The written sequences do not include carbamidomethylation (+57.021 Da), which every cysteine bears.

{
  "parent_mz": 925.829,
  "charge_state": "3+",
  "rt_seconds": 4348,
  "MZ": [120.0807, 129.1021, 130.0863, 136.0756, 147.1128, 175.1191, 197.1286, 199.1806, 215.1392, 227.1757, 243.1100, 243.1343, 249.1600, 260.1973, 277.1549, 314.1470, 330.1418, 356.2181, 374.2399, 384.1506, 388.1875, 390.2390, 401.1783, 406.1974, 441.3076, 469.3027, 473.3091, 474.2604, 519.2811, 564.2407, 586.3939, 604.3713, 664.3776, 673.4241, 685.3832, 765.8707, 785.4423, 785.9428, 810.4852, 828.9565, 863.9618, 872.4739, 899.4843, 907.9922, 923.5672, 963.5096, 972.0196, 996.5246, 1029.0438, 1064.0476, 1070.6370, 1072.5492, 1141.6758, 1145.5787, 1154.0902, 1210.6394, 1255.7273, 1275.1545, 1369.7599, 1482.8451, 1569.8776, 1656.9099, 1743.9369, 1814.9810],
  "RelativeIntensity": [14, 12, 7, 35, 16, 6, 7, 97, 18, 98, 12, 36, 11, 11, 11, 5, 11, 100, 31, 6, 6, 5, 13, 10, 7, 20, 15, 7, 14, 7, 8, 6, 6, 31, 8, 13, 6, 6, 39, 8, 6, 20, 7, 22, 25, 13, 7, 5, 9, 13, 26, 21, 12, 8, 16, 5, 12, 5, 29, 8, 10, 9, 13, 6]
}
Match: LLEIYSNQASSSINNAFLHSLVNIK
Certainty: confident
Elemental formula: C124H199N33O39
Matched intensity: 92%
Bond coverage: 22 of 24
Source protein: Stage 0 sporulation protein A homolog (GQ588_13725, A0A857DLD9)
Protein positions: 267-291
Precursor neutral mass: 2774.465 Da
Residues the ladder does not order: Y5-S6
Assigned peaks: y_1 +K 147.11 | y_2 +I 260.20 | y_3 +N 374.24 | y_4 +V 473.31 | y_5 +L 586.39 | y_6 +S 673.42 | y_7 +H 810.49 | y_8 +L 923.57 | y_9 +F 1070.64 | y_10 +A 1141.68 | y_11 +N 1255.73 | y_12 +N 1369.76 | y_12²⁺ 685.38 | y_13 +I 1482.85 | y_14 +S 1569.88 | y_14²⁺ 785.44 | y_15 +S 1656.91 | y_15²⁺ 828.96 | y_16 +S 1743.94 | y_16²⁺ 872.47 | y_17 +A 1814.98 | y_17²⁺ 907.99 | y_18²⁺ +Q 972.02 | y_19²⁺ +N 1029.04 | y_21²⁺ +YS 1154.09 | y_22²⁺ +I 1210.64 | y_23²⁺ +E 1275.15 | b_2 +LL 227.18 | b_3 +E 356.22 | b_4 +I 469.30 | y_1-H2O 129.10 | y_1-NH3 130.09 | y_16-NH3²⁺ 863.96 | y_17-NH3²⁺ 899.48 | y_18-NH3²⁺ 963.51 | y_20-NH3²⁺ 1064.05 | y_21-NH3²⁺ 1145.58 | a_2 199.18 | a_4 441.31 | int(LE-CO) 215.14 | int(NQ) 243.11 | int(LE) 243.13 | int(IY-CO) 249.16 | int(IY) 277.15 | int(NQA) 314.15 | int(SNQ) 330.14 | int(EIY-H2O) 388.19 | int(SNQA) 401.18 | int(EIY) 406.20 | int(LEIY) 519.28 | immonium F 120.08 | immonium Y 136.08 | y_14²⁺ M+1 785.94

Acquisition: Species sampled: Dehalobacter restrictus. Proteolytic enzyme: trypsin. Fragment spectra were generated by HCD and measured on Orbitrap Exploris 480.